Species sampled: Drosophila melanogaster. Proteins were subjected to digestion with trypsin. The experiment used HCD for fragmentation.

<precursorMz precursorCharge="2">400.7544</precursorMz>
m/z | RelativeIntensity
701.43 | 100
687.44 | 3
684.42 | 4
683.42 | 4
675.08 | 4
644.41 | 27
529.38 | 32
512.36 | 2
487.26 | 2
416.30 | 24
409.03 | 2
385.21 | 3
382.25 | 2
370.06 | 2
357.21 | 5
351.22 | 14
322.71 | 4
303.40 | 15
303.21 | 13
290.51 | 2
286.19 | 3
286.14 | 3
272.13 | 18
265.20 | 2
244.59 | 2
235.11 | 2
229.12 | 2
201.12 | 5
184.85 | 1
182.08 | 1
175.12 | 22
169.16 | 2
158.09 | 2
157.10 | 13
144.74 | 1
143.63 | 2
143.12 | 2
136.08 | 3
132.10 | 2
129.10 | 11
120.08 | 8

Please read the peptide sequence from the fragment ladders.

Precursor m/z 400.7544 at 2+ works out to 799.494 Da neutral mass.

y series from the C-terminal end, starting value H2O + H+ (19.018):
y1 175.12: +156.10 = R
y2 303.21: +128.09 = K
y3 416.30: +113.09 = L/I
y4 529.38: +113.08 = L/I
y5 644.41: +115.03 = D
y6 701.43: +57.02 = G
Step from the last y ion to MH+: 99.07 = V

Beginning at a proton (1.007), read the b ions from the N-terminus:
b(n) 157.10: +156.09 = a gap that may be R, or G + V (this step gives no order)
b(n) 272.13: +115.03 = D
b(n) 385.21: +113.08 = L/I
From the final b ion to the full peptide (MH+, water subtracted): 397.28 = an unresolved gap

matched_peptide = VGDLIKR; calculated_mass = 799.492 Da. The mass differences alone cannot distinguish L from I.

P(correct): 0.99
Peak assignments: 129.10 is a2, 157.10 is b2, 158.09 is y1-NH3, 175.12 is y1, 201.12 is int(DL-CO), 229.12 is int(DL), 265.20 is y4²⁺, 272.13 is b3, 286.14 is int(GDL), 286.19 is y2-NH3, 303.21 is y2, 322.71 is y5²⁺, 351.22 is y6²⁺, 357.21 is a4, 385.21 is b4, 416.30 is y3, 512.36 is y4-NH3, 529.38 is y4, 644.41 is y5, 683.42 is y6-H2O, 701.43 is y6